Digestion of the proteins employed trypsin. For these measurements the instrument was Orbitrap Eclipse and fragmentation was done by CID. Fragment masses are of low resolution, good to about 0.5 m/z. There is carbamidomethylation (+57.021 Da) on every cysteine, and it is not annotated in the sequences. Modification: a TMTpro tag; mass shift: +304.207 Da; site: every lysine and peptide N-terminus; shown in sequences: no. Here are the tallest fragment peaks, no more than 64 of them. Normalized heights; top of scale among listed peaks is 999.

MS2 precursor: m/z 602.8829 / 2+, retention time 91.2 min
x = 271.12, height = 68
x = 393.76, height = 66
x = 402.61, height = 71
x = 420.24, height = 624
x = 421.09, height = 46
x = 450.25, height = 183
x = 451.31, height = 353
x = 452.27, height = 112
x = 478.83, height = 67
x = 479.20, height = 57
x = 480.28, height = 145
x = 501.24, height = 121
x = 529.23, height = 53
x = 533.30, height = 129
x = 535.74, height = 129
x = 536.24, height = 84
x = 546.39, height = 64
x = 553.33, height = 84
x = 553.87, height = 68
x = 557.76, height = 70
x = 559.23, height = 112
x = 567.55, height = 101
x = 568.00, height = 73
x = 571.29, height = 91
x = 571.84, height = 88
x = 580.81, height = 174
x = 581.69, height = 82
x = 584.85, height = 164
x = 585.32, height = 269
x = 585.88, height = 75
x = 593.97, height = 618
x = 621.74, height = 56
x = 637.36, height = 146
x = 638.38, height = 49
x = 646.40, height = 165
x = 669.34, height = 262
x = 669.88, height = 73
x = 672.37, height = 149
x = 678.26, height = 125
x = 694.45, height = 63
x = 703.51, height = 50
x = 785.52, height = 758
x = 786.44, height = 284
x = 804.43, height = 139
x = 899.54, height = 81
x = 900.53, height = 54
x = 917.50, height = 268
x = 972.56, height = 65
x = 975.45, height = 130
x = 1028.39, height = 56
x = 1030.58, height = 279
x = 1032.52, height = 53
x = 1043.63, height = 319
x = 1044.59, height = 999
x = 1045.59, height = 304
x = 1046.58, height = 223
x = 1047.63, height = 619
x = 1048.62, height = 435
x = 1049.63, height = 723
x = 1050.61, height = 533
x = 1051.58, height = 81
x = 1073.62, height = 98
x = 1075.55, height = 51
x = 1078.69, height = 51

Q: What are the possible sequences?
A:
1. DILGTLLR	0.99

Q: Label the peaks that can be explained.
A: b1 = 420.24, b1+i = 421.09, b2 = 533.30, y5 = 559.23, precursor-H2O^2 = 593.97, b3 = 646.40, y6 = 672.37, b4 = 703.51, y7 = 785.52, b5 = 804.43, b6-H2O = 899.54, b6 = 917.50, b7 = 1030.58